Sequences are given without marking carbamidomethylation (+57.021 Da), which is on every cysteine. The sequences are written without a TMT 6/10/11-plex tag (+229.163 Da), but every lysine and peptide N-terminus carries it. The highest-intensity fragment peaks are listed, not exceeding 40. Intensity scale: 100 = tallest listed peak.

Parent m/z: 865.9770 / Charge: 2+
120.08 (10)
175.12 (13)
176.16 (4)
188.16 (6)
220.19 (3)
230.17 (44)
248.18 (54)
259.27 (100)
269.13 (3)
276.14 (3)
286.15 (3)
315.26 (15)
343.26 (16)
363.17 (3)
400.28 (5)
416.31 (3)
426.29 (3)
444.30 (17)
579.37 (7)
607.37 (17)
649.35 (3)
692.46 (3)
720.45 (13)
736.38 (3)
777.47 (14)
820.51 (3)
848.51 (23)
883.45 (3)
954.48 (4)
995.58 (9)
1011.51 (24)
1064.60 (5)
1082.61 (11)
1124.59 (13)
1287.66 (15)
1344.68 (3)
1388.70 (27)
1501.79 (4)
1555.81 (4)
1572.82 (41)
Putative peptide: LTYLGAFSFQAQR - 99%
Modifications: only the fixed ones
Molecular formula: C78[13C]4H124N19[15N]O21
Mass error: +2.3 ppm
Matched intensity: 59%
Residues the ladder does not order: F9-Q12
Annotation: {"tag ion": 230.17, "y(12)": 1388.70, "y(9)": 1011.51, "b(6)": 848.51, "b(3)": 607.37, "b(2)": 444.30, "b(1)": 343.26, "y(11)": 1287.66, "a(1)": 315.26, "b(5)": 777.47, "y(1)": 175.12, "b(4)": 720.45, "y(10)": 1124.59, "b(8)": 1082.61, "F immonium": 120.08, "b(7)": 995.58, "a(3)": 579.37, "b(8)-H2O": 1064.60, "y(8)": 954.48, "a(2)": 416.31, "FQ internal": 276.14, "y(7)": 883.45, "y(6)": 736.38, "y(5)": 649.35, "a(6)": 820.51, "SFQ internal": 363.17, "a(4)": 692.46, "b(2)-H2O": 426.29, "y(2)-NH3": 286.15}

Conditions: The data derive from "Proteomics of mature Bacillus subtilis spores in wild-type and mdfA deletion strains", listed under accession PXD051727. The sample originates from Bacillus subtilis PY79. Sample details: strain: PY79; material: mature spores; extract: high pH reversed-phase peptide fraction; fraction: 8. Peptides were produced with trypsin as the protease. Acquisition instrument: Orbitrap Fusion.